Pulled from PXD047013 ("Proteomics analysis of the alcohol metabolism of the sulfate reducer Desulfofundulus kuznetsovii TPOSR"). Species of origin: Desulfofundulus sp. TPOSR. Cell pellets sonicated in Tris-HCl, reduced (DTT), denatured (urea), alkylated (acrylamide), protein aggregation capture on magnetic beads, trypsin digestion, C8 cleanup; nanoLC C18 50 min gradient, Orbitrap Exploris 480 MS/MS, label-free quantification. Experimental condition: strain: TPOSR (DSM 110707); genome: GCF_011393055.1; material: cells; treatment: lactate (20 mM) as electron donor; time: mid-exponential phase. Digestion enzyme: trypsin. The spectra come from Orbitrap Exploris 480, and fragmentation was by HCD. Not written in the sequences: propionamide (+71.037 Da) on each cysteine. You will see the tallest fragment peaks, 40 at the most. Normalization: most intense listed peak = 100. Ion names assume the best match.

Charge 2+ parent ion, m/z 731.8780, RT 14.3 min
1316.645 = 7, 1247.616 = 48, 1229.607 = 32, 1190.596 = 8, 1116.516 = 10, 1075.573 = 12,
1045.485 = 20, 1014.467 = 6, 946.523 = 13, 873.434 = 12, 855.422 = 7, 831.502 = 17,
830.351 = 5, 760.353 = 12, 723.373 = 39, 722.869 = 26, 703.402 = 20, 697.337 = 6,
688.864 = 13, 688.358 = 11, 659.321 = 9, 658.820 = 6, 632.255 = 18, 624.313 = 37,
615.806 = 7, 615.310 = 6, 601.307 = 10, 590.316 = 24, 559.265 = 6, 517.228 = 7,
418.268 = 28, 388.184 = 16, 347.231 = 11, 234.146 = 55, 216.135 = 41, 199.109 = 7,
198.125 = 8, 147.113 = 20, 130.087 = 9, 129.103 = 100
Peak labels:
y1 +K	147.113
y2 +S	234.146
y3 +L	347.231
y4 +A	418.268
y6 +GD	590.316
y7 +L	703.402
y8 +K	831.502
y9 +D	946.523
y10 +E	1075.573
y11 +D	1190.596
y12 +G	1247.616
y12(2+)	624.313
y13(2+) +K	688.358
b2 +SK	216.135
b4 +GD	388.184
b5 +E	517.228
b6 +D	632.255
b7 +K	760.353
b8 +L	873.434
b10 +GD	1045.485
b11 +A	1116.516
b12 +L	1229.607
b12(2+)	615.310
b13 +S	1316.645
b13(2+)	658.820
y1-H2O	129.103
y1-NH3	130.087
b2-H2O	198.125
b2-NH3	199.109
b8-H2O	855.422
prec-H2O(2+)	722.869
b12(2+) isotope	615.806
b13(2+) isotope	659.321
y13(2+) isotope	688.864
prec-H2O(2+) isotope	723.373
Likeliest peptide: SKGDEDKLGDALSK, probability 99%
Calculated mass: 1461.7311 Da
Share of listed intensity explained: 96%
Bond coverage: 12 of 13
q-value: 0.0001
Observed mass: 1461.741 Da
Residues the ladder does not order: G9-D10